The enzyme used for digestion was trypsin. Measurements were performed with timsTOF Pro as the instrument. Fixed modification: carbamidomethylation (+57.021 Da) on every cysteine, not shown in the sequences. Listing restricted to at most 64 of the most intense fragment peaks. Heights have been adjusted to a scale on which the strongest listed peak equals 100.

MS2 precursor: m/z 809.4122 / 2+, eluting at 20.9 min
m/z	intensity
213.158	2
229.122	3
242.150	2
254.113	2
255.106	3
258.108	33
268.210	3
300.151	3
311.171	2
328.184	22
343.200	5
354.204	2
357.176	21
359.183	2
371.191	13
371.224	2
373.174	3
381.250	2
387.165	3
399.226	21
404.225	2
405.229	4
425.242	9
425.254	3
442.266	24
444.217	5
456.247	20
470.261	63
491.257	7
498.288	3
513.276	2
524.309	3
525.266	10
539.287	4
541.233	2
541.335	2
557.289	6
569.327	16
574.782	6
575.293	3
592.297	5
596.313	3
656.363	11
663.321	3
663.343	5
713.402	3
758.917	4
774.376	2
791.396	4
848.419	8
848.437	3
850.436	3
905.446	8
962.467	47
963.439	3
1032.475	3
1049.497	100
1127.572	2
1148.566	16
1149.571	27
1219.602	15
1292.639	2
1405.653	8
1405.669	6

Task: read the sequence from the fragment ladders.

Precursor m/z = 809.4122, charge = 2+, neutral mass = 1616.810 Da.

y series | from C-terminus | start H2O + H+ (19.018):
y? 404.225: +385.207 = an unread stretch
y? 491.257: +87.032 = S
y? 592.297: +101.040 = T
y? 663.343: +71.046 = A
y? 791.396: +128.053 = Q
y? 848.419: +57.023 = G
y? 905.446: +57.027 = G
y? 962.467: +57.021 = G
y? 1049.497: +87.030 = S
y? 1148.566: +99.069 = V
y? 1219.602: +71.036 = A
y? 1405.669: +186.067 = a gap that fits W, or A + D, or E + G (order open)
The whole peptide (MH+) lies 212.15 above the last y ion, matching a gap that fits L/I + V (order open)

For the b series, read from the N-terminus and start from a proton (1.007):
b2 213.158: +212.151 = a gap that fits L/I + V (order open)
b3 328.184: +115.026 = D
b4 399.226: +71.042 = A
b5 470.261: +71.035 = A
b6 569.327: +99.066 = V
b7 656.363: +87.036 = S
b? 1127.572: +471.209 = an unread stretch

These singly charged ions give only part of the sequence: (212.151 Da)DAAVSGGGQATS(385.207 Da).

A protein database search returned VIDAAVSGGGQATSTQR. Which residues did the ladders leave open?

- VI: calculated 212.152, observed 212.151
- TQR: calculated 385.207, observed 385.207
The whole peptide comes to 1616.812 Da, against 1616.810 measured.

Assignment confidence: 99%
Ion assignments: b2 (213.158), internal-AAV (242.150), internal-DAA (258.108), b3 (328.184), internal-DAAV (357.176), internal-IDAA (371.191), b4 (399.226), y3 (404.225), a5 (442.266), y9-H2O^2 (444.217), b5 (470.261), y4 (491.257), a6 (541.335), b6 (569.327), y12^2 (574.782), y5 (592.297), b7 (656.363), y6 (663.343), y7-NH3 (774.376), y7 (791.396), y8 (848.419), y9 (905.446), y10 (962.467), y11-NH3 (1032.475), y11 (1049.497), b13 (1127.572), y12 (1148.566), y13 (1219.602), y15 (1405.669)